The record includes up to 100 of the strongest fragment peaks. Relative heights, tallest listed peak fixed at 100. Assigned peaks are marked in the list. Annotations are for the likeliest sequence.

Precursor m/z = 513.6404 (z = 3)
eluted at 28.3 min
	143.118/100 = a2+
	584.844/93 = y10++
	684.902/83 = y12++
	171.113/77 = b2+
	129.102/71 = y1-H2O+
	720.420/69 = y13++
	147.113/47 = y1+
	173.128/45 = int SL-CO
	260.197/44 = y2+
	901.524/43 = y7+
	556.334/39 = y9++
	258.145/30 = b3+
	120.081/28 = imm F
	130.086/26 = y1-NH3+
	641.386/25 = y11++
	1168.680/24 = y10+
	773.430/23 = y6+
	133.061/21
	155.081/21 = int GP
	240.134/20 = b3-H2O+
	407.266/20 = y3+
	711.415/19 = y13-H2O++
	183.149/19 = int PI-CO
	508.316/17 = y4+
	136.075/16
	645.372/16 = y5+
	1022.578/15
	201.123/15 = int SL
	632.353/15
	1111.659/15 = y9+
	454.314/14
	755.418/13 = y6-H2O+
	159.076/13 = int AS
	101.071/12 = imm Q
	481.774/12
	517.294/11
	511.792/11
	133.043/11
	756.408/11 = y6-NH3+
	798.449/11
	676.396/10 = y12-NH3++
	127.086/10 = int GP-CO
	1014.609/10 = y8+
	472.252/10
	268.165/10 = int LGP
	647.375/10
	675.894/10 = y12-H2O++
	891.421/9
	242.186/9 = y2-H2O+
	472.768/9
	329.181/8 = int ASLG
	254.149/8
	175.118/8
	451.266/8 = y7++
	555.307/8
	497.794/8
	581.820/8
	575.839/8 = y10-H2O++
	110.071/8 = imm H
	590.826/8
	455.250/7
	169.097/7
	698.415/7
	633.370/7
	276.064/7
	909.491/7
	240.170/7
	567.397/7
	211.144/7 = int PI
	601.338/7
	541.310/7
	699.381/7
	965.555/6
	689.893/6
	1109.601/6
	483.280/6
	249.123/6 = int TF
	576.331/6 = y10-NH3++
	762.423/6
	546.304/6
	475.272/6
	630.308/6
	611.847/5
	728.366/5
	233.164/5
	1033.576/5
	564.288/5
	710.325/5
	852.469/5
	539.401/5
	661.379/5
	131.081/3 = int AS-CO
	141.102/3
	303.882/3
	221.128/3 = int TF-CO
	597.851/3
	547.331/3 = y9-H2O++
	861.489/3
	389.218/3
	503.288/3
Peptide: VASLGPIKQHTFLK [high]
Modifications: none; Theoretical neutral mass: 1537.8980 Da; Intensity explained: 74%; Bond coverage: 13 of 13; Species: Homo sapiens

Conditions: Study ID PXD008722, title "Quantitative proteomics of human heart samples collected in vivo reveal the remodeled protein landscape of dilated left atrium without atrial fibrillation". The biological material was derived from Homo sapiens. Deep label-free proteomics of cardiac biopsies taken during mitral valve surgery from patients with mitral valve regurgitation and dilated left atrium but no atrial fibrillation, comparing right atrium, left atrium and left ventricle. These runs cover only right atrial biopsies from three individuals, each pre-fractionated into 12 high-pH fractions. Experimental condition: material: right atrium biopsy; clinical group: mitral valve regurgitation; fraction: 6. The digesting enzyme was trypsin. Measured on Q Exactive (HCD).